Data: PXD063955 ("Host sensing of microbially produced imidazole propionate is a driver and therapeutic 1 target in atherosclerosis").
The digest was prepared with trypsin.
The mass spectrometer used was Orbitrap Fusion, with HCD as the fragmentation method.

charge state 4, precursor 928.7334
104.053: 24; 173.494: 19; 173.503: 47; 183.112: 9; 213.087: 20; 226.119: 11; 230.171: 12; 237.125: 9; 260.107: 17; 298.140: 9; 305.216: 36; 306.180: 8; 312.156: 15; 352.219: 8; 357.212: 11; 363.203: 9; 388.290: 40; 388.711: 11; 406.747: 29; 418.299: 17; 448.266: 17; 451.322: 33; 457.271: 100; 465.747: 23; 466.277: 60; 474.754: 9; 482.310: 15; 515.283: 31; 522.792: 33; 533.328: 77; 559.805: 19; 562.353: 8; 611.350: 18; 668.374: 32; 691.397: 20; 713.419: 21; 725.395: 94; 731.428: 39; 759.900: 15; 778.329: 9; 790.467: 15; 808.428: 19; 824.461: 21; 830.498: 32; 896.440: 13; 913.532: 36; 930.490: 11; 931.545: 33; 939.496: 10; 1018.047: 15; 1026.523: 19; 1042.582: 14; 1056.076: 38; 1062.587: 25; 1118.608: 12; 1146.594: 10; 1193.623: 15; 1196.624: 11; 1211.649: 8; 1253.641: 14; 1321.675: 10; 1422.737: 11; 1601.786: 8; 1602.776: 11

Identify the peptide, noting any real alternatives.
- [TMTpro]-IDPTVTMMQVEEK[TMTpro]PDVTYSDVGGC[Carbamidomethyl]K[TMTpro]: very strong

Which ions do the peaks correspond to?
104.05 -> imm(M); 213.09 -> int DP; 260.11 -> int MQ; 305.22 -> tag ion; 306.18 -> y2++; 312.16 -> int PDV; 363.20 -> y4++; 418.30 -> b1; 451.32 -> y1; 533.33 -> b2; 562.35 -> int EK[TMTpro]; 611.35 -> y2; 668.37 -> y3; 691.40 -> int EEK[TMTpro]; 713.42 -> b4-H2O; 725.40 -> y4; 731.43 -> b4; 790.47 -> int VEEK[TMTpro]; 824.46 -> y5; 830.50 -> b5; 913.53 -> b6-H2O; 931.55 -> b6; 939.50 -> y6; 1026.52 -> y7; 1056.08 -> b13++; 1062.59 -> b7; 1146.59 -> y15++; 1193.62 -> b8; 1211.65 -> b16++; 1321.68 -> b9; 1601.79 -> y12

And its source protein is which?
26S proteasome regulatory subunit 7 (Psmc2, P46471), residues 157 to 181.

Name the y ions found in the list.
y1, y2, y3, y4, y5, y6, y7, y12 and y15.